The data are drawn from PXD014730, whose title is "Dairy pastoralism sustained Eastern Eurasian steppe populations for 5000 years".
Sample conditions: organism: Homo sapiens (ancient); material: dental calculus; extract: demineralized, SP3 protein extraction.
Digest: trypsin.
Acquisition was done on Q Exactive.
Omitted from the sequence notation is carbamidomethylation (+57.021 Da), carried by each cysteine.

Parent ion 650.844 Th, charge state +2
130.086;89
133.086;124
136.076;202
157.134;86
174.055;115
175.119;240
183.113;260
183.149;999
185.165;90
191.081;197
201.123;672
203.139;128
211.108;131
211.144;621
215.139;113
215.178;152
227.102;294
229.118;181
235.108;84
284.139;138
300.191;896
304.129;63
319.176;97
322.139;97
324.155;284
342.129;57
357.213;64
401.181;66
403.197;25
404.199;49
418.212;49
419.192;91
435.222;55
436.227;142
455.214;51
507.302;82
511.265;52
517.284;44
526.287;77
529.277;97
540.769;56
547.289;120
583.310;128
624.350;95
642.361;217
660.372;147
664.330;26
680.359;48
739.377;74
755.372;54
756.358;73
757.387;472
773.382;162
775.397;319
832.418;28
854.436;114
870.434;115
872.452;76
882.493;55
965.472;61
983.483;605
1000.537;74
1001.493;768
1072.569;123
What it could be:
1. EVW[+3.9949]KIDPEPIA [0.90]
Mods: oxidation to kynurenine on W3; Molecular formula: C60H93N13O19; Calculated monoisotopic mass: 1299.6711 Da; Explained intensity: 69%; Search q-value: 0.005
Assigned peaks:
mz,ion
183.149,int. PI-CO
300.191,y3
1001.493,b8
201.123,a2
211.144,int. PI
983.483,b8-H2O
757.387,b6-H2O
775.397,b6
227.102,int. PE
324.155,int. PEP
642.361,b5-H2O
229.118,b2
660.372,b5
211.108,b2-H2O
203.139,y2
1072.569,y9
547.289,b4
854.436,b7-H2O
319.176,int. W[+3.9949]K
529.277,b4-H2O
419.192,b3
526.287,y5
872.452,b7
401.181,b3-H2O
357.213,int. KID
342.129,int. DPE
540.769,b9-H2O^2+
882.493,y8
455.214,int. IDPE